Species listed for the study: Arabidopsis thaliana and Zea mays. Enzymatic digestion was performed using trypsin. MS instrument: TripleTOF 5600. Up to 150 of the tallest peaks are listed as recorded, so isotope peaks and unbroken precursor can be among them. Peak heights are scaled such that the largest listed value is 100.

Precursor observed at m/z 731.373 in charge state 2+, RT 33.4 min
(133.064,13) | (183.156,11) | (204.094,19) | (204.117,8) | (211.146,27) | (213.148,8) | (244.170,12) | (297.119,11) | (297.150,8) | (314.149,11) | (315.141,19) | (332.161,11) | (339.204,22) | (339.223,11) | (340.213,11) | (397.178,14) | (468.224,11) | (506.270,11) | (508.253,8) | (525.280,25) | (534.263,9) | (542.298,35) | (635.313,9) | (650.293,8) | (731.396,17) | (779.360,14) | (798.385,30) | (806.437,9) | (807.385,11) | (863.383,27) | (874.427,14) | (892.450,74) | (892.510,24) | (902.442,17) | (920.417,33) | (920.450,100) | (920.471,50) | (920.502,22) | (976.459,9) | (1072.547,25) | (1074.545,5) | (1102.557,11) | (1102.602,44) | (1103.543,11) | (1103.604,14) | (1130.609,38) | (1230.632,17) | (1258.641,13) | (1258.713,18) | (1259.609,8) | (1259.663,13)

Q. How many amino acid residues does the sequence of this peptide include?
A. Its length is 13 residues.

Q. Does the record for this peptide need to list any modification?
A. No reportable modification.

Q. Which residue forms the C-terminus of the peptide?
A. Asparagine, N.

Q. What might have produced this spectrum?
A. DRVYEGSLPIQAN (0.99)

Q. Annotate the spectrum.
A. y1 at 133.064; y2 at 204.094; y3-H2O at 314.149; y3-NH3 at 315.141; y3 at 332.161; internal-PIQ at 339.204; internal-PIQ isotope at 340.213; a4 at 506.270; y5-NH3 at 525.280; b4 at 534.263; y5 at 542.298; b7 at 807.385; a8 at 892.450; b8-H2O at 902.442; b8 at 920.450; y10-NH3 at 1074.545; a10 at 1102.602; a10 isotope at 1103.604; b10 at 1130.609; b11 at 1258.641; b11 isotope at 1259.663